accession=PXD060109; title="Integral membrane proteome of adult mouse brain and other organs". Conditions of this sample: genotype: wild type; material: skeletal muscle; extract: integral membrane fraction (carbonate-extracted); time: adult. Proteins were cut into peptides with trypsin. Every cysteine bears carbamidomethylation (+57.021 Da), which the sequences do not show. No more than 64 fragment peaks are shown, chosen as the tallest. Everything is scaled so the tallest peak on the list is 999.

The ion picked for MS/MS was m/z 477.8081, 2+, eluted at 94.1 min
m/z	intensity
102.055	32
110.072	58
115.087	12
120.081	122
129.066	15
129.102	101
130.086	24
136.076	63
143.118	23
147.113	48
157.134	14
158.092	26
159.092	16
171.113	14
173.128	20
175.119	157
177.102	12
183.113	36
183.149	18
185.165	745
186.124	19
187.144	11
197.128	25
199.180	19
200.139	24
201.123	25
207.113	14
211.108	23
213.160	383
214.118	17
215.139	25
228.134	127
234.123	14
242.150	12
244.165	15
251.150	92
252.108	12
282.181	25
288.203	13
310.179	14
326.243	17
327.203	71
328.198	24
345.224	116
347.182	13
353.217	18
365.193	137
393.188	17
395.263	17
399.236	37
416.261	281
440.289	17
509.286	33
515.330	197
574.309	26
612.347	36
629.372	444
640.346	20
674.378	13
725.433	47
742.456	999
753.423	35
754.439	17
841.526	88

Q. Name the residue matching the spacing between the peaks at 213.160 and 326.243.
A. Gap 113.083: leucine or isoleucine (L/I), residue mass 113.084.

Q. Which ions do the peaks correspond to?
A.
* 175.12 = y1 +R
* 288.20 = y2 +L
* 345.22 = y3 +G
* 416.26 = y4 +A
* 515.33 = y5 +V
* 629.37 = y6 +N
* 742.46 = y7 +L
* 841.53 = y8 +V
* 213.16 = b2 +LV
* 326.24 = b3 +L
* 440.29 = b4 +N
* 158.09 = y1-NH3
* 328.20 = y3-NH3
* 399.24 = y4-NH3
* 612.35 = y6-NH3
* 725.43 = y7-NH3
* 185.17 = a2
* 129.07 = int AG
* 143.12 = int VA-CO
* 171.11 = int VA
* 186.12 = int NV-CO
* 200.14 = int LN-CO
* 214.12 = int NV
* 228.13 = int LN
* 242.15 = int AGL
* 327.20 = int VLN

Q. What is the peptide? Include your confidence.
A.
#1 LVLNVAGLR, 99%